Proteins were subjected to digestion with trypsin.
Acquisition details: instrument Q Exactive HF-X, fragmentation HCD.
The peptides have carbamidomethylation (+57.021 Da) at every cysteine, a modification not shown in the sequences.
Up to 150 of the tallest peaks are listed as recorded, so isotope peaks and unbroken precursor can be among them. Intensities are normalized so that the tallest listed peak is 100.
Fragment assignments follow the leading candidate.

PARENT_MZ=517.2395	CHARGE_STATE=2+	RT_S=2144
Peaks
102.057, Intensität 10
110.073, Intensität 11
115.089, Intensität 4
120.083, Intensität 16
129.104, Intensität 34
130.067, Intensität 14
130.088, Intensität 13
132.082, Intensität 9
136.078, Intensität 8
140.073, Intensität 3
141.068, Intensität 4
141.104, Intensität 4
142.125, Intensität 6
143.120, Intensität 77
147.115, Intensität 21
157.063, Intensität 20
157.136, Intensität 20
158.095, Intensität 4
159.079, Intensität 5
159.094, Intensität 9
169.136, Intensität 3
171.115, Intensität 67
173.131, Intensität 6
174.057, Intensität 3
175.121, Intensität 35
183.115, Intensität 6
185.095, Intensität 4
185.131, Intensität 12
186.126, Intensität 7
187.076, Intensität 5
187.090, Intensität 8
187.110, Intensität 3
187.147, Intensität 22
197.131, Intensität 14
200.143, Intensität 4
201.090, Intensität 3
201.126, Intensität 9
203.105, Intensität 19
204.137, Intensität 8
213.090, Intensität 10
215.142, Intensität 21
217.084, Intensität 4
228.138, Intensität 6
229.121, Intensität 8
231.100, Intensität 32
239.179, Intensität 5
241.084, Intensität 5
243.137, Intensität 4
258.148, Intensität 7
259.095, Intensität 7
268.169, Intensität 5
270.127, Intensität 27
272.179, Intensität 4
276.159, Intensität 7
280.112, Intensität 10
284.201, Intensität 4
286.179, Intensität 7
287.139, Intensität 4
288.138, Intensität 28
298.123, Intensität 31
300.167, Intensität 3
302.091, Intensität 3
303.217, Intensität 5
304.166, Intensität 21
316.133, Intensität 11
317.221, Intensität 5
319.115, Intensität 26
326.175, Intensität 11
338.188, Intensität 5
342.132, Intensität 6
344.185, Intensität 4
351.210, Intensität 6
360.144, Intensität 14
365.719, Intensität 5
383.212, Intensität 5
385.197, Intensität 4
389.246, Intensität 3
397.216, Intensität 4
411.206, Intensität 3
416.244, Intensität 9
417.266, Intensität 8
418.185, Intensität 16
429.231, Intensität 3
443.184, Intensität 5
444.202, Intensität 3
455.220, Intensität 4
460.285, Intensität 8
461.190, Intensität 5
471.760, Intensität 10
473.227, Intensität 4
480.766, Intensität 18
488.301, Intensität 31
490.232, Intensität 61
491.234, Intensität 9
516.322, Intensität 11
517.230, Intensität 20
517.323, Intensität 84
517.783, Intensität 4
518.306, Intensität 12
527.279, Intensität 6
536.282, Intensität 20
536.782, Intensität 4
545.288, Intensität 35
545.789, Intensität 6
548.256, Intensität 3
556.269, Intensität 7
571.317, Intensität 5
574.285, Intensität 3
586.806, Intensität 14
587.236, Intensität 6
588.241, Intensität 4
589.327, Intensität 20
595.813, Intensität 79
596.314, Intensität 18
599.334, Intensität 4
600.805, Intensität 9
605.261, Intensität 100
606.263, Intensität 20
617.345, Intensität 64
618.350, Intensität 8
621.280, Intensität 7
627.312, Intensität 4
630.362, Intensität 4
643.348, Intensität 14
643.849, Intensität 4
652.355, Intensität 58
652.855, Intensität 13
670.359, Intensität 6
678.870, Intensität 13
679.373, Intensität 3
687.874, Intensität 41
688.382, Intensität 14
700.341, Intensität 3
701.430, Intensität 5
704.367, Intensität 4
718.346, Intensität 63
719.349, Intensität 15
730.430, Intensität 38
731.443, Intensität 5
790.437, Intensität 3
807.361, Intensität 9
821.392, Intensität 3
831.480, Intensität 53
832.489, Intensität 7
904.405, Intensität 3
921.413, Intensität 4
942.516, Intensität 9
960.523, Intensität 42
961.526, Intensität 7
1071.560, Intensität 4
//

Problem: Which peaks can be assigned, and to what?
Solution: 175.12 y1 +R, 304.17 y2 +E, 490.23 y4 +GE, 605.26 y5 +D, 718.35 y6 +I, 316.13 b2 +EW, 158.10 y1-NH3, 287.14 y2-NH3, 700.34 y6-H2O, 444.20 y7-NH3^2+, 298.12 b2-H2O, 411.21 b3-H2O, 102.06 a1, 288.14 a2, 159.09 Imm-W, 491.23 y4 isotope, 606.26 y5 isotope, 719.35 y6 isotope

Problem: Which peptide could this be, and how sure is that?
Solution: EWIDGEER [98%]

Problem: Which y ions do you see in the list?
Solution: y1, y2, y4, y5 and y6.